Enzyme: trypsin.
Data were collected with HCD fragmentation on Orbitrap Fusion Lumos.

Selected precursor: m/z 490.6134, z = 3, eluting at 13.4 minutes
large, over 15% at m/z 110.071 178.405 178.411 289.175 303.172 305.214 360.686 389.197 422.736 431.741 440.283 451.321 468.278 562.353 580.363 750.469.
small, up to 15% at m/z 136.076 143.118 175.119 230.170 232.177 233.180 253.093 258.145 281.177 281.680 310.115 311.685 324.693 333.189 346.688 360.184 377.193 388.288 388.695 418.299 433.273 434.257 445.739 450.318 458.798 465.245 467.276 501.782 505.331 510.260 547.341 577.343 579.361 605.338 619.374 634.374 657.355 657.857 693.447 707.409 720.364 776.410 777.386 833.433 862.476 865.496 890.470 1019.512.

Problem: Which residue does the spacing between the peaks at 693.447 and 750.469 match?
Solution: Delta = 57.022; match: glycine (G) (residue mass 57.021).

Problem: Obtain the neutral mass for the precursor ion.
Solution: 1468.818 Da, calculated as (m/z − 1.00728) × 3.

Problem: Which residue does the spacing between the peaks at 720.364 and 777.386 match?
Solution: Gap: 57.022 | Match: glycine (G) | Residue mass: 57.021

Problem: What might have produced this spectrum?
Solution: [TMTpro]-YHDGIEK[TMTpro] (near certain, 99%)

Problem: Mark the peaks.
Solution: b1 at 468.28, b4^2 at 389.20, b3^2 at 360.69, y2 at 580.36, imm. H at 110.07, y1 at 451.32, b2^2 at 303.17, whole tag at 305.21, y4 at 750.47, a1 at 440.28, y2-18 at 562.35, y5 at 865.50, b4 at 777.39, b2 at 605.34, b3 at 720.36, internal HD at 253.09, y3 at 693.45, a2 at 577.34, y6^2 at 501.78, internal HDG at 310.12, b6^2 at 510.26, a5 at 862.48, b5^2 at 445.74, b5 at 890.47, y2-18^2 at 281.68, b6 at 1019.51, imm. Y at 136.08

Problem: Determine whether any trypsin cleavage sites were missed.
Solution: None present.

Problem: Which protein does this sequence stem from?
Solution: Kinetochore protein Nuf2 (NUF2, Q9BZD4), residues 433 to 439.